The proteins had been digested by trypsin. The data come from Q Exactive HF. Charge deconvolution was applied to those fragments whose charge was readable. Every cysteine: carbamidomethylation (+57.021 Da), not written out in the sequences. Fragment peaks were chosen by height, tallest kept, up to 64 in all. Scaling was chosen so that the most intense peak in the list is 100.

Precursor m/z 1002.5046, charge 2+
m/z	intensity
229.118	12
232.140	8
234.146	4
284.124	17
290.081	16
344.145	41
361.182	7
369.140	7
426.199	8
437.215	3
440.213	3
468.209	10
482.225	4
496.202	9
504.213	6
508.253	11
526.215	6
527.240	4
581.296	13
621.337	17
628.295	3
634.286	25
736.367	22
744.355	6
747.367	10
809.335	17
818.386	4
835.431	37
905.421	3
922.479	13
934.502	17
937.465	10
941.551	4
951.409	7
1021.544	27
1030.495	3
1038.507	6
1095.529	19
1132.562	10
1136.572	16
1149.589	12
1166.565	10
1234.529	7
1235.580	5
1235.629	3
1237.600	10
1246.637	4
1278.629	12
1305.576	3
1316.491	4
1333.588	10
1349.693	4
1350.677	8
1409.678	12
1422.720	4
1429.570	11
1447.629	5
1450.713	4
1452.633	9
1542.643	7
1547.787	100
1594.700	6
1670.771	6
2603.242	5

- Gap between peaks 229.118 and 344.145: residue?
  The two peaks differ by 115.027; this matches aspartate (D), residue mass 115.027.

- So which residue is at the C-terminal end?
  Arginine (R)

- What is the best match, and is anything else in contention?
  DLDIPTNVDVWSLVFDR [very high]

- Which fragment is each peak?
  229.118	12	b2
232.140	8	?
234.146	4	?
284.124	17	?
290.081	16	?
344.145	41	b3
361.182	7	?
369.140	7	?
426.199	8	?
437.215	3	y3
440.213	3	?
468.209	10	?
482.225	4	?
496.202	9	?
504.213	6	?
508.253	11	?
526.215	6	?
527.240	4	?
581.296	13	?
621.337	17	?
628.295	3	?
634.286	25	?
736.367	22	?
744.355	6	?
747.367	10	?
809.335	17	?
818.386	4	?
835.431	37	?
905.421	3	?
922.479	13	y7
934.502	17	?
937.465	10	?
941.551	4	?
951.409	7	?
1021.544	27	y8
1030.495	3	?
1038.507	6	?
1095.529	19	?
1132.562	10	?
1136.572	16	y9
1149.589	12	?
1166.565	10	?
1234.529	7	?
1235.580	5	?
1235.629	3	?
1237.600	10	?
1246.637	4	?
1278.629	12	?
1305.576	3	?
1316.491	4	?
1333.588	10	?
1349.693	4	y11
1350.677	8	?
1409.678	12	?
1422.720	4	?
1429.570	11	?
1447.629	5	?
1450.713	4	?
1452.633	9	?
1542.643	7	?
1547.787	100	y13
1594.700	6	?
1670.771	6	?
2603.242	5	?

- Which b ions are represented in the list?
  b2 and b3.

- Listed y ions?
  y3, y7, y8, y9, y11 and y13.

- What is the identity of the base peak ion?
  That's y13 at m/z 1547.787, in other words the last 13 residues (PTNVDVWSLVFDR), charge 1+.